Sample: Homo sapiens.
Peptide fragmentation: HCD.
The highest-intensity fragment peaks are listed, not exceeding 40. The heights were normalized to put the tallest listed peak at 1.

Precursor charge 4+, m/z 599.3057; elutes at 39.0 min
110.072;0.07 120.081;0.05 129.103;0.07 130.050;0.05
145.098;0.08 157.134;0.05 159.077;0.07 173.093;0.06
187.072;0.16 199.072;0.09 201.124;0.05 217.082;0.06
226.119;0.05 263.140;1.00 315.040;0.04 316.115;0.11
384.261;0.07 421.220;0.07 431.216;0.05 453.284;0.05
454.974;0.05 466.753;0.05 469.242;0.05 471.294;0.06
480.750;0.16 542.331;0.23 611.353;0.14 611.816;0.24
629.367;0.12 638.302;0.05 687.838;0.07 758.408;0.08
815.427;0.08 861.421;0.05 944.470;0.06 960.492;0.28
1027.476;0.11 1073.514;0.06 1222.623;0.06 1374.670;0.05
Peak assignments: 263.140: y2 +PF; 1222.623: y11; 611.816: y11^2; 384.261: b4; 471.294: b5 +S; 542.331: b6 +A; 629.367: b7 +S; 758.408: b8 +E; 815.427: b9 +G; 944.470: b10 +E; 1073.514: b11 +E; 453.284: b5-H2O; 611.353: b7-H2O; 159.077: SA internal; 187.072: EG internal; 199.072: SE-H2O internal; 201.124: LS internal; 217.082: SE internal; 226.119: PQ internal; 316.115: EGE internal; 421.220: PSHV internal; 469.242: PQDK internal; 110.072: imm(H); 120.081: imm(F)
Assignment: KAALSASEGEEVPQDKAPSHVPF
How sure: high
Elemental formula: C105H164N28O36; Monoisotopic mass: 2393.1863 Da; Precursor mass error: +3.1 ppm; Taxon: Homo sapiens; Observed mass: 2393.194 Da; Residues whose order the peaks leave open: K1-L4, P13-V21, P22-F23